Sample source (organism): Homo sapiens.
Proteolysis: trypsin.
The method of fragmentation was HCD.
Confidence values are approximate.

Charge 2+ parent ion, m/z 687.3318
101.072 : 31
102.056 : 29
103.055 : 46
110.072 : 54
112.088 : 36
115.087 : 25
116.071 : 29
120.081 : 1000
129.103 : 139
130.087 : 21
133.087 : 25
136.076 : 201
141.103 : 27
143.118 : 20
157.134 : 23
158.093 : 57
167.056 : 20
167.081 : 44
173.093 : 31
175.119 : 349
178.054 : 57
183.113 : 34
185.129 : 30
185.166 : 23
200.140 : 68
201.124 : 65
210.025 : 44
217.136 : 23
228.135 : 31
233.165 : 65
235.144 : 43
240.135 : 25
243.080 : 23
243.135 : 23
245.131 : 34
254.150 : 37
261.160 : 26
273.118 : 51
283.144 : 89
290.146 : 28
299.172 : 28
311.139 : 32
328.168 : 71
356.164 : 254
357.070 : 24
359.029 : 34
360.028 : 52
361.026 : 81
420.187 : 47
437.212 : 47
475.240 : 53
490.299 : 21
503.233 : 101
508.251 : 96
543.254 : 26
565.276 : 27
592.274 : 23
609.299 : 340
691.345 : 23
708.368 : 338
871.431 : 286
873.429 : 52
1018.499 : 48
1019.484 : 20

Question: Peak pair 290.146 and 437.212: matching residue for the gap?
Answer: That is a gap of 147.066, so it matches phenylalanine (F) (residue mass 147.068).

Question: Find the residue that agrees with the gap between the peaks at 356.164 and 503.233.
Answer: Subtraction gives 147.069, which matches the residue mass of phenylalanine (F) (147.068).

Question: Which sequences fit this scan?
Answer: [Gln->pyro-Glu]-QMLFYVTAFDR
Match confidence: very high, 99%

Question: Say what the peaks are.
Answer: 175.119 is y_1, 290.146 is y_2, 437.212 is y_3, 508.251 is y_4, 609.299 is y_5, 708.368 is y_6, 871.431 is y_7, 1018.499 is y_8, 243.080 is b_2, 356.164 is b_3, 503.233 is b_4, 158.093 is y_1-17, 273.118 is y_2-17, 420.187 is y_3-17, 592.274 is y_5-17, 691.345 is y_6-17, 328.168 is a_3, 475.240 is a_4, 173.093 is TA internal, 183.113 is VT-18 internal, 201.124 is VT internal, 217.136 is ML-28 internal, 233.165 is LF-28 internal, 245.131 is ML internal, 261.160 is LF internal, 283.144 is FY-28 internal, 311.139 is FY internal, 101.072 is imm. Q, 112.088 is imm. R-17, 120.081 is imm. F, 136.076 is imm. Y

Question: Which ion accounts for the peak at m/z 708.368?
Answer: That's y_6 at m/z 708.368, in other words the last 6 residues (VTAFDR), charge 1+.

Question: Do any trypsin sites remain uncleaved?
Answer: No site was missed.